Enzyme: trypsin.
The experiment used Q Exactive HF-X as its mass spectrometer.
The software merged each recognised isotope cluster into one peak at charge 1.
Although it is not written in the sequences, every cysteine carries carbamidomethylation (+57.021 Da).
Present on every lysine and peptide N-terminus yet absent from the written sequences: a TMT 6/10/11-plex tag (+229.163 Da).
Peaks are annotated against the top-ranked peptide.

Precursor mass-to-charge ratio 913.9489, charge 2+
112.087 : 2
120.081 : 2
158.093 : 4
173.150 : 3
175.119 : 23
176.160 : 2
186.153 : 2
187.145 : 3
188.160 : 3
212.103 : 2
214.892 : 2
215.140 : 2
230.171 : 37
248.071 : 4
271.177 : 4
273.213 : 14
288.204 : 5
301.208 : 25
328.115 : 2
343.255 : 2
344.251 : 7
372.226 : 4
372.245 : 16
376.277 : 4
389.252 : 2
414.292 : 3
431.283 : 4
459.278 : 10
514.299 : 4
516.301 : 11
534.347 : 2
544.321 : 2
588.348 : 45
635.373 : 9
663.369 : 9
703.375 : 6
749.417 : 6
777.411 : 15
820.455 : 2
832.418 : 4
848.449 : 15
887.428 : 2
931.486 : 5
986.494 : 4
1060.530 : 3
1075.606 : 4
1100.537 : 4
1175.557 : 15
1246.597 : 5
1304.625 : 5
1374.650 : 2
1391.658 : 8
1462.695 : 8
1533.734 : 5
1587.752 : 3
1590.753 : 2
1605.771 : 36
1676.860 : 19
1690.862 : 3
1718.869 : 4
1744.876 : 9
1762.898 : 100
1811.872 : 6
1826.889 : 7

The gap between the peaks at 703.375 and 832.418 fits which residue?
Gap: 129.043 | Match: glutamate (E) | Residue mass: 129.043

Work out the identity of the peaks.
175.119 is y1; 288.204 is y2; 389.252 is y3; 588.348 is y5; 703.375 is y6; 832.418 is y7; 301.208 is b1; 372.245 is b2; 459.278 is b3; 516.301 is b4; 663.369 is b5; 777.411 is b6; 848.449 is b7; 158.093 is y1-NH3; 271.177 is y2-NH3; 372.226 is y3-NH3; 986.494 is y9-CH4SO; 1100.537 is y10-CH4SO; 1304.625 is y12-CH4SO; 1391.658 is y13-CH4SO; 1462.695 is y14-CH4SO; 931.486 is b8-CH4SO; 1060.530 is b9-CH4SO; 1175.557 is b10-CH4SO; 1246.597 is b11-CH4SO; 1374.650 is b12-CH4SO; 273.213 is a1; 344.251 is a2; 431.283 is a3; 635.373 is a5; 749.417 is a6; 820.455 is a7; 1826.889 is precursor; 112.087 is immonium R-NH3; 120.081 is immonium F; 230.171 is tag ion

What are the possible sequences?
AASGFNAM(+15.99)EDAQTLR (99%)